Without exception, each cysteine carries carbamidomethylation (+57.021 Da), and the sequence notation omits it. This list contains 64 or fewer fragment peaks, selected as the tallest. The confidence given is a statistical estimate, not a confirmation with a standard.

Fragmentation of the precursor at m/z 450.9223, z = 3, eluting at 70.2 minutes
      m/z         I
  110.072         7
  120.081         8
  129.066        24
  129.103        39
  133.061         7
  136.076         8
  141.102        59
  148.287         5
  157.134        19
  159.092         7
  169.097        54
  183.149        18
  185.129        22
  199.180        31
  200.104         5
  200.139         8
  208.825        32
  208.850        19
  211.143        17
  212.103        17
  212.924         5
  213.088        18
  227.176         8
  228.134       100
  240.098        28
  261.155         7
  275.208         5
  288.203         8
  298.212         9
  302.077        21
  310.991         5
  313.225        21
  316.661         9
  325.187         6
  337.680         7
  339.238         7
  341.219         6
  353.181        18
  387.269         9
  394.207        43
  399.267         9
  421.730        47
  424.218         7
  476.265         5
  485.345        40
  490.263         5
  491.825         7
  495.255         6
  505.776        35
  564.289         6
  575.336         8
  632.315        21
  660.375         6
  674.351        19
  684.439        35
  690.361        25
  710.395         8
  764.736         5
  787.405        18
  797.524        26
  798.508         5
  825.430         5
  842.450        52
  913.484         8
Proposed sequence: GGLIPAPIHSFKN - 99%
Modified residues: none | Molecular formula: C63H99N17O16 | Theoretical neutral mass: 1349.7456 Da | Mass error: -0.4 ppm | Matched intensity: 31% | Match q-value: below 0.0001 | Protein match: UPF0210 protein BSQ49_00315 (BSQ49_00315, A0A3Q8CKZ9) | Location: 435-447 | Species: Liquorilactobacillus hordei | Observed mass: 1349.745 Da
Labelled peaks: imm. H (110.072); imm. F (120.081); y1 (133.061); a3 (200.139); b3 (228.134); y2 (261.155); a4 (313.225); y5^2 (316.661); b4 (341.219); y7^2 (421.730); y4 (495.255); y9^2 (505.776); y5 (632.315); internal-PIHSFK (710.395); y7-NH3 (825.430); y7 (842.450); y8 (913.484)

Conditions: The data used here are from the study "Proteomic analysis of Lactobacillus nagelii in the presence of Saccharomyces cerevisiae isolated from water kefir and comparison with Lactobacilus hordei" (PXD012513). Sample conditions: organism: Liquorilactobacillus hordei; strain: TMW 1.1822; material: whole culture cells; treatment: none (single culture); time: 10 hour; medium: water kefir medium. Protein digestion was performed with trypsin. Data were collected with HCD fragmentation on Q Exactive HF.